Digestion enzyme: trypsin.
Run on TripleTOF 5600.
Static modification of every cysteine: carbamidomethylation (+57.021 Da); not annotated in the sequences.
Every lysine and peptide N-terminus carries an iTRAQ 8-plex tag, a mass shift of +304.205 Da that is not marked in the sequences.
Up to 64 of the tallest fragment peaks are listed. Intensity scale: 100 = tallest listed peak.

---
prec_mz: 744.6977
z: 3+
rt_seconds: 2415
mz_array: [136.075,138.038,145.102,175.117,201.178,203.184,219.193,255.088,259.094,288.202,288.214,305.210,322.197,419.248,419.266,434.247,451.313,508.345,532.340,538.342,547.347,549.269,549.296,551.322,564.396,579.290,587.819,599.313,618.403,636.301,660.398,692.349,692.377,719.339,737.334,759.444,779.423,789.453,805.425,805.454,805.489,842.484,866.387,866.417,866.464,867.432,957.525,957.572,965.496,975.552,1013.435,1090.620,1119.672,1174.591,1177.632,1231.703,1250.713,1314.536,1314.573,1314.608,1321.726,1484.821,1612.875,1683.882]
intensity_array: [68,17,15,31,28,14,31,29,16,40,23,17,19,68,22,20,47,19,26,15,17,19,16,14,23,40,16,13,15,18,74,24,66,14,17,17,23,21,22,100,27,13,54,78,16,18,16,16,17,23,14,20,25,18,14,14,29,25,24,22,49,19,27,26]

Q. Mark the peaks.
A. 175.117 (y1), 579.290 (y4), 692.377 (y5), 805.454 (y6), 975.552 (y8), 434.247 (b1), 866.417 (b5), 1314.573 (b9), 719.339 (b4-18)

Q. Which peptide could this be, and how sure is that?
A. EDSTEFEDGIIIQEFR (99%)

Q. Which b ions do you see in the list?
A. b1, b5 and b9.

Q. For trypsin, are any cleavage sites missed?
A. Count: 0.